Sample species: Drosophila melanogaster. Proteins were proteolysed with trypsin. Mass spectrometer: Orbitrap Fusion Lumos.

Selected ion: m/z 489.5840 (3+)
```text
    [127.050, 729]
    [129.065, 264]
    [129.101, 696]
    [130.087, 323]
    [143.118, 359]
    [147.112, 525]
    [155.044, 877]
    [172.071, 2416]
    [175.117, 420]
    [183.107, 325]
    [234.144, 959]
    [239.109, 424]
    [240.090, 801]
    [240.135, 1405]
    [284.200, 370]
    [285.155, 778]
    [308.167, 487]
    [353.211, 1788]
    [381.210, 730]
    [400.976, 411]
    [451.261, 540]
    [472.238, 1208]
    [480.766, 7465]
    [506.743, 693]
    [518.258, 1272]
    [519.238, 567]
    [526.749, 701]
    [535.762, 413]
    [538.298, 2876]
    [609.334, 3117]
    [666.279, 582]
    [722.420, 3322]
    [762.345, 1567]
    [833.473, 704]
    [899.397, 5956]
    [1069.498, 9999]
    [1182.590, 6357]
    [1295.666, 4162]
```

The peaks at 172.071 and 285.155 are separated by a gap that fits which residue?
The interval measures 113.084 and matches leucine or isoleucine (L/I), residue mass 113.084.

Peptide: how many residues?
13 residues.

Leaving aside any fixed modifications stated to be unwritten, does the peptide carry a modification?
Nope.

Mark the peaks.
147.112 is y1 +K, 234.144 is y2 +S, 381.210 is y3 +F, 762.345 is y6 +DEH, 899.397 is y7 +H, 506.743 is y8^2 +L, 1069.498 is y9 +G, 1182.590 is y10 +L, 1295.666 is y11 +L, 172.071 is b2 +GN, 285.155 is b3 +L, 353.211 is b7^2, 129.101 is y1-H2O, 130.087 is y1-NH3, 526.749 is y9-NH3^2, 155.044 is b2-NH3

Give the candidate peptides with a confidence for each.
1) GNLLGLHDEHFSK, 0.99

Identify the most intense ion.
The ion y9 accounts for m/z 1069.498: the last 9 residues (GLHDEHFSK), charge 1+.

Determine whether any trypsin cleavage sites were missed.
The peptide contains none.

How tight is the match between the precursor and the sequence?
From the calculated m/z, 489.5844, an error of -0.8 ppm follows.

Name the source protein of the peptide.
RE07536p (CG7800, Q5U162), residues 97 to 109 (not unique: other genes encoding it, 2).